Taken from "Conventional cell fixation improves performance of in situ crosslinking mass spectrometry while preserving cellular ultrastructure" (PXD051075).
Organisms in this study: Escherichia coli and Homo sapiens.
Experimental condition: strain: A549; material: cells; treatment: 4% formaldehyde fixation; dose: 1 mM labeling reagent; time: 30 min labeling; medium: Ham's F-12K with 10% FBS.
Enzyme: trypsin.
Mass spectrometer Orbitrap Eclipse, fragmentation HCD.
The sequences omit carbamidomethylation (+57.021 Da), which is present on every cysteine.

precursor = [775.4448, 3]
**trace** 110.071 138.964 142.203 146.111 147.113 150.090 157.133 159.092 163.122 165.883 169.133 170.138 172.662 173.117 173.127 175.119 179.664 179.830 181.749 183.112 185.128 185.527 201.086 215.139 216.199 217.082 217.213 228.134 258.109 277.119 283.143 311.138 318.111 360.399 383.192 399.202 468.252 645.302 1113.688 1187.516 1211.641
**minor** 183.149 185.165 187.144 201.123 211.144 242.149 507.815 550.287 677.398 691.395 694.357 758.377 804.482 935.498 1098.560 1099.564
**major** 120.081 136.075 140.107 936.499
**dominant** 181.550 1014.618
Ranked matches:
  FYAK(prop)GALQYLVPILTQTLTK: 25%
Measured neutral mass: 2323.313 Da
Peak labels:
m/z 120.081: imm F
m/z 136.075: imm Y
m/z 147.113: y1
m/z 157.133: internal AL-CO
m/z 183.149: internal PI-CO
m/z 185.128: internal AL
m/z 187.144: internal LT-CO
m/z 211.144: internal PI
m/z 215.139: internal LT
m/z 242.149: internal K(prop)G
m/z 283.143: a2
m/z 311.138: b2
m/z 468.252: b8++
m/z 507.815: y9++
m/z 691.395: y6
m/z 694.357: b6
m/z 804.482: y7
m/z 935.498: b8
m/z 936.499: b8 isotope
m/z 1014.618: y9
m/z 1098.560: b9
m/z 1099.564: b9 isotope
m/z 1113.688: y10
m/z 1211.641: b10